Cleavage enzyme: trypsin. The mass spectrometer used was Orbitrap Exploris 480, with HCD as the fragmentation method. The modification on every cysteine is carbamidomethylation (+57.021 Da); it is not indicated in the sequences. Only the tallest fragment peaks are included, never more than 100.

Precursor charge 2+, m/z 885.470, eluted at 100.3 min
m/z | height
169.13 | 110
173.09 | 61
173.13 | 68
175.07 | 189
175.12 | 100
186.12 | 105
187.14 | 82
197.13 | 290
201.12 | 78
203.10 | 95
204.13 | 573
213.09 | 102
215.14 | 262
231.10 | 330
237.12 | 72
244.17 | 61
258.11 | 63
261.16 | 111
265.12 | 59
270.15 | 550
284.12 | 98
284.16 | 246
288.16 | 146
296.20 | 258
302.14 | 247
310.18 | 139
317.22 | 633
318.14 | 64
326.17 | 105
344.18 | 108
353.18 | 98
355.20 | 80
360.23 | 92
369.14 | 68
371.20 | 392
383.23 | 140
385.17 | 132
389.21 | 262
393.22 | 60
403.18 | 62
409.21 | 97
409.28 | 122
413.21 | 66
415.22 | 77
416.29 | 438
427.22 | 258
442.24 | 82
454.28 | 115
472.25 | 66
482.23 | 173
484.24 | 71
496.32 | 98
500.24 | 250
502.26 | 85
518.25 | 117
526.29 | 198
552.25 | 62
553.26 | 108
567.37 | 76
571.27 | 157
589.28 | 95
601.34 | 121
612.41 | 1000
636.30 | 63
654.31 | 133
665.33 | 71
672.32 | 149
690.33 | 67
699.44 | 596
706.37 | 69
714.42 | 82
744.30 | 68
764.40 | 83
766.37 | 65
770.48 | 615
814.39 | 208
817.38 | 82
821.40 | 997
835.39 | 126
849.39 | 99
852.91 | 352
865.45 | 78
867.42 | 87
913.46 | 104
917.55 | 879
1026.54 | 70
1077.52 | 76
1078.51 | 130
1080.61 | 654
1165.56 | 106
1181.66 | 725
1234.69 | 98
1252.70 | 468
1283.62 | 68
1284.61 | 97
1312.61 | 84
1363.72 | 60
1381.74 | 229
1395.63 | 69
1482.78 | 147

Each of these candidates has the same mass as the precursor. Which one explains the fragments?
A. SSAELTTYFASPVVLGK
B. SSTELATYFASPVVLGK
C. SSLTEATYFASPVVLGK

Best fit: C
The b and y ion matches total 12 for A, 14 for B and 18 for C.

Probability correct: 0.99
Matched peaks: y2+ = 204.13 | y3+ = 317.22 | y4+ = 416.29 | y6+ = 612.41 | y7+ = 699.44 | y8+ = 770.48 | y9+ = 917.55 | y10+ = 1080.61 | y11+ = 1181.66 | y12+ = 1252.70 | y13+ = 1381.74 | y14+ = 1482.78 | b2+ = 175.07 | b3+ = 288.16 | b4+ = 389.21 | b5+ = 518.25 | b6+ = 589.28 | b7+ = 690.33 | y2-H2O+ = 186.12 | y12-H2O+ = 1234.69 | y13-H2O+ = 1363.72 | b3-H2O+ = 270.15 | b4-H2O+ = 371.20 | b5-H2O+ = 500.24 | b6-H2O+ = 571.27 | b7-H2O+ = 672.32 | b8-H2O+ = 835.39 | int(PV-CO) = 169.13 | int(AT) = 173.09 | int(SL-CO) = 173.13 | int(LT-CO) = 187.14 | int(PV) = 197.13 | int(SL) = 201.12 | int(TE-CO) = 203.10 | int(TE-H2O) = 213.09 | int(LT) = 215.14 | int(TE) = 231.10 | int(TY-CO) = 237.12 | int(TY) = 265.12 | int(TEA-H2O) = 284.12 | int(SPV) = 284.16 | int(PVV) = 296.20 | int(TEA) = 302.14 | int(LTE-H2O) = 326.17 | int(LTE) = 344.18 | int(SPVV) = 383.23 | int(TEAT) = 403.18 | int(PVVL) = 409.28 | int(LTEA) = 415.22